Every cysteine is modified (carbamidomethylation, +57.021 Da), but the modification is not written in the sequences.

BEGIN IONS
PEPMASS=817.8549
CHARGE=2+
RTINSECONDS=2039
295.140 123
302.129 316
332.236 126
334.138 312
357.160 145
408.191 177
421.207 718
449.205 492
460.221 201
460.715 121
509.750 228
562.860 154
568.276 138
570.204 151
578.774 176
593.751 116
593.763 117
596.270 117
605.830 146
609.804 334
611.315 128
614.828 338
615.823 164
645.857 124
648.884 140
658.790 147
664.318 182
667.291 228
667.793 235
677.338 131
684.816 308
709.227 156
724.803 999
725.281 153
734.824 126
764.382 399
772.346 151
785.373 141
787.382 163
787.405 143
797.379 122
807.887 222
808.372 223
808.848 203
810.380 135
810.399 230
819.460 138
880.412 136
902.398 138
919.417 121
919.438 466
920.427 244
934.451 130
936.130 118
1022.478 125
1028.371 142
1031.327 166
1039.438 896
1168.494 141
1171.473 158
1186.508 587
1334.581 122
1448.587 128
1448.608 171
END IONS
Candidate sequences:
1. SVDFFCDSSEEGKK (0.99)
Chemical formula: C69H103N17O27S
Calculated mass: 1633.6930 Da
Precursor error: +1.4 ppm
Bonds covered: 7 of 13
Protein match: threonine--tRNA ligase (NEF87_001418, A0ABY6HNP2)
Protein positions: 205-218
Precursor neutral mass: 1633.695 Da
Order not fixed by the main ion series: S1-V2, C6-D7, S9-E11, G12-K14
Fragment ions:
  332.236 y(3)
  421.207 a(4)
  449.205 b(4)
  568.276 a(5)
  570.204 DFFC internal
  593.751 y(10) 2+
  596.270 b(5)
  658.790 y(11)-NH3 2+
  667.291 y(11) 2+
  667.793 y(11) 2+ 13C
  677.338 y(6)
  724.803 y(12) 2+
  764.382 y(7)
  808.848 precursor-H2O 2+
  1039.438 y(9)
  1168.494 y(10)-H2O
  1186.508 y(10)
  1448.608 y(12)

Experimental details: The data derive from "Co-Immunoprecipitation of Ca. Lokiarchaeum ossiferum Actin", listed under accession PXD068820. The sample originates from Candidatus Lokiarchaeum ossiferum. Sample conditions: material: formaldehyde-crosslinked cell lysate; treatment: anti-Lokiactin antibody pull-down; extract: immunoprecipitation, on-bead digest. Digestion of the proteins employed trypsin. Acquisition instrument: timsTOF HT.